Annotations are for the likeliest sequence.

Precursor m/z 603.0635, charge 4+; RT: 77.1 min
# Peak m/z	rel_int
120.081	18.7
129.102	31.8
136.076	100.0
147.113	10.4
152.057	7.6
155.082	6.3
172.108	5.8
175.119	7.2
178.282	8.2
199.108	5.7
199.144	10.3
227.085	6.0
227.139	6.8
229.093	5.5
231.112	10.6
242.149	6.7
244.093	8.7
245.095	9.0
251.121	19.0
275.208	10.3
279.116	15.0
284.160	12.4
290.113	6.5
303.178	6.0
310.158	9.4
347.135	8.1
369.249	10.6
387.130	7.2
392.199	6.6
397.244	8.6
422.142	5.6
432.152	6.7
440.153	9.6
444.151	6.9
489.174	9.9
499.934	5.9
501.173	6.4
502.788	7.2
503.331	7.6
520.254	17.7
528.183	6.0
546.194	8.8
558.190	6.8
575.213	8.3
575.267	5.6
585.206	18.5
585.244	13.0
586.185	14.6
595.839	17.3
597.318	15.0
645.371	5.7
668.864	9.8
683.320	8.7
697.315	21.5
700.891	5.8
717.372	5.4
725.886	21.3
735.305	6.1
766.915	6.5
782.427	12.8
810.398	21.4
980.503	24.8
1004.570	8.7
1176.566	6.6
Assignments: 147.113 y(1) +K, 275.208 y(2) +K, 668.864 y(11)^2+, 725.886 y(12)^2+ +N, 782.427 y(13)^2+ +L, 279.116 b(2) +MF, 392.199 b(3) +L, 520.254 b(4) +Q, 683.320 b(5) +Y, 129.102 y(1)-H2O, 717.372 y(12)-NH3^2+, 251.121 a(2), 120.081 immonium F, 136.076 immonium Y
First choice: MFLQYYLNEQGDRVYTLKK (0.99)
PTMs: none; Elemental formula: C111H169N27O31S; Precursor error: +2.1 ppm; Intensity explained: 38%; Bonds covered: 9 of 18; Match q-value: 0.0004; Observed mass: 2408.225 Da; Stretches of unproven order: M1-F2, E9-L17

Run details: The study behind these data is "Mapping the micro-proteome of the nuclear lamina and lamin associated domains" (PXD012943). Source species: Mus musculus. Protease for the digest: trypsin. Acquisition details: instrument LTQ Orbitrap, fragmentation HCD.